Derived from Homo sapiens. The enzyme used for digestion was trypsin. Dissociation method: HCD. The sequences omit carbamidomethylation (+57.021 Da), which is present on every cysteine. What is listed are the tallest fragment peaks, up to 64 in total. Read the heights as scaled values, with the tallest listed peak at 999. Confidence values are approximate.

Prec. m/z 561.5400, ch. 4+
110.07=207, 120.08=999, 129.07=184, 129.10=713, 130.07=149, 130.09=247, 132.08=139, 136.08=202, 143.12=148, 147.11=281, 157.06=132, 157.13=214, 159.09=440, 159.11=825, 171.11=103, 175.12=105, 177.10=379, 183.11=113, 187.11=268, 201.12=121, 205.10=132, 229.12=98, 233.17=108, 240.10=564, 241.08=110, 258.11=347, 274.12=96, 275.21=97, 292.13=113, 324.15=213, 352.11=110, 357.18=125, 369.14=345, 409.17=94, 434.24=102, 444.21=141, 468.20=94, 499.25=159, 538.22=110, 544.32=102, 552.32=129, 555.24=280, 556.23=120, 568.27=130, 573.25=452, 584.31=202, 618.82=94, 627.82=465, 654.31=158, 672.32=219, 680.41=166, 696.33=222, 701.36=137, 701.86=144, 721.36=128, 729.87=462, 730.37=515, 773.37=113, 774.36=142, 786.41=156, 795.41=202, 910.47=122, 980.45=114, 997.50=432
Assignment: SVEQQ(deam)VIGFSGLSDDKNYKK
Assignment confidence: 75%
Alternatives: SVEQQVIGFSGLSDDKNYKK via the M+1 peak 10%; SVEQ(deam)QVIGFSGLSDDKNYKK 5%
Precursor neutral mass: 2242.131 Da
Marked peaks for the first candidate: 120.08 = imm(F) | 129.10 = y1-H2O | 130.09 = y1-NH3 | 136.08 = imm(Y) | 143.12 = int IG-CO | 147.11 = y1 | 159.11 = a2 | 171.11 = int IG | 177.10 = int GF-CO | 183.11 = int LS-H2O | 187.11 = b2 | 201.12 = int LS | 205.10 = int GF | 229.12 = int VE | 240.10 = int EQ-H2O | 258.11 = int EQ | 274.12 = int GFS-H2O | 275.21 = y2 | 292.13 = int GFS | 357.18 = int VEQ | 444.21 = b4 | 499.25 = y8^2+ | 552.32 = y4 | 555.24 = b5-H2O | 556.23 = b5-NH3 | 573.25 = b5 | 584.31 = y10^2+ | 618.82 = y11-H2O^2+ | 627.82 = y11^2+ | 654.31 = b6-H2O | 672.32 = b6 | 680.41 = y5 | 701.36 = y12^2+ | 701.86 = y12^2+ isotope | 729.87 = y13^2+ | 730.37 = y13^2+ isotope | 786.41 = y14^2+ | 910.47 = y7 | 997.50 = y8